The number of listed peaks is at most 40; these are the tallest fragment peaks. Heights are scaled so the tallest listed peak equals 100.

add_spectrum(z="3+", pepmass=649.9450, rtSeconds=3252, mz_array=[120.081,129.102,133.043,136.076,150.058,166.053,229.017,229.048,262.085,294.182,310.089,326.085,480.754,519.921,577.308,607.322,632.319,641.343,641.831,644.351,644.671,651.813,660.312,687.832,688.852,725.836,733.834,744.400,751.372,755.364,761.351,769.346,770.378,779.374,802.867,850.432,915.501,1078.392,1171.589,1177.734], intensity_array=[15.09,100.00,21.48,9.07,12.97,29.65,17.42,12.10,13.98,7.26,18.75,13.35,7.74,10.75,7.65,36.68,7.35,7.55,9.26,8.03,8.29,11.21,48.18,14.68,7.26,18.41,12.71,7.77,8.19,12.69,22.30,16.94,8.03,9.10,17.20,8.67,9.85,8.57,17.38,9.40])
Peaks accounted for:
| m/z | ion |
|---|---|
| 150.058 | y1 +M |
| 310.089 | y2 +C[Carbamidomethyl] |
| 660.312 | b11++ |
| 733.834 | b12++ +M[Oxidation] |
| 769.346 | b13++ +A |
| 133.043 | imm C(cam) |
| 136.076 | imm Y |
Peptide: KLAEQAERYDDM[Oxidation]ATC[Carbamidomethyl]M 0.45; else KLAEQAERYDDMATC[Carbamidomethyl]M[Oxidation] 0.40
Protein: 14-3-3 protein theta (YWHAQ, P27348); Location: 11-26; Taxon: Homo sapiens

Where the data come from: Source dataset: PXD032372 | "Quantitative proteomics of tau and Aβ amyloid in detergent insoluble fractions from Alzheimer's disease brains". The sample derives from Homo sapiens. The sample was digested using Lys-N. Fragmentation by HCD; spectra measured on Orbitrap Eclipse.